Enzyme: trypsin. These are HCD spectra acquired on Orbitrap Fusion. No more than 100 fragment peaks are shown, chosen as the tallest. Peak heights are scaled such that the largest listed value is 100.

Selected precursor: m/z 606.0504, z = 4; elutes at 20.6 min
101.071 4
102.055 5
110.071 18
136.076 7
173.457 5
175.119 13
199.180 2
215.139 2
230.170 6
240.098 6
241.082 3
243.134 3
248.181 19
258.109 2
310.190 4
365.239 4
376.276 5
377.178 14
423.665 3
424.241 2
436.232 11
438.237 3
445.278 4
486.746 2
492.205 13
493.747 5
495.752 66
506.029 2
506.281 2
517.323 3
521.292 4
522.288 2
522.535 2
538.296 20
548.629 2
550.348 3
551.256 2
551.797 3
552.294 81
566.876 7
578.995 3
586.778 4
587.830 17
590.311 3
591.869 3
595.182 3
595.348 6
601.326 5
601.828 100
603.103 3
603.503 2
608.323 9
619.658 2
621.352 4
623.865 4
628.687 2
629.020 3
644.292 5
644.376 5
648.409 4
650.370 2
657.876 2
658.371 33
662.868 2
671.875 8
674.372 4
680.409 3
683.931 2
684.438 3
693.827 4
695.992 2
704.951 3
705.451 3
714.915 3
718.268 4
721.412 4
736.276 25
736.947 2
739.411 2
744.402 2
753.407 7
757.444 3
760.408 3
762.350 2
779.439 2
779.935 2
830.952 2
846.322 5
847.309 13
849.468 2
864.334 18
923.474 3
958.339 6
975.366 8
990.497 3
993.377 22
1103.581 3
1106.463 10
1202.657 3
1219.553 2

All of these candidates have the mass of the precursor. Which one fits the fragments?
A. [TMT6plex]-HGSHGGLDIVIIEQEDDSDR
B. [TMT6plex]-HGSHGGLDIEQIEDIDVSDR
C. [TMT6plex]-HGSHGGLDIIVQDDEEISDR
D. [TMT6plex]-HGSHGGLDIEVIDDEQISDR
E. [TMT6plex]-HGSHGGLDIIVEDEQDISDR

A fits best. Compare the matched b and y ions: 18 for A, 7 for B, 9 for C, 7 for D and 9 for E.

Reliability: very high
Assignments:
y1: 175.119
y3: 377.178
y4: 492.205
y6: 736.276
y7: 864.334
y8: 993.377
y9: 1106.463
y10: 1219.553
b7 2+: 438.237
b8: 990.497
b8 2+: 495.752
b9: 1103.581
b9 2+: 552.294
b10: 1202.657
b10 2+: 601.828
b11 2+: 658.371
b12 2+: 714.915
b13 2+: 779.439
y6-H2O: 718.268
y7-H2O: 846.322
y7-NH3: 847.309
y7-H2O 2+: 423.665
y8-H2O: 975.366
b8-H2O 2+: 486.746
IE-CO internal: 215.139
EQ-H2O internal: 240.098
IE internal: 243.134
EQ internal: 258.109
imm. Q: 101.071
imm. E: 102.055
imm. H: 110.071
tag ion: 230.170
b13 2+ isotope: 779.935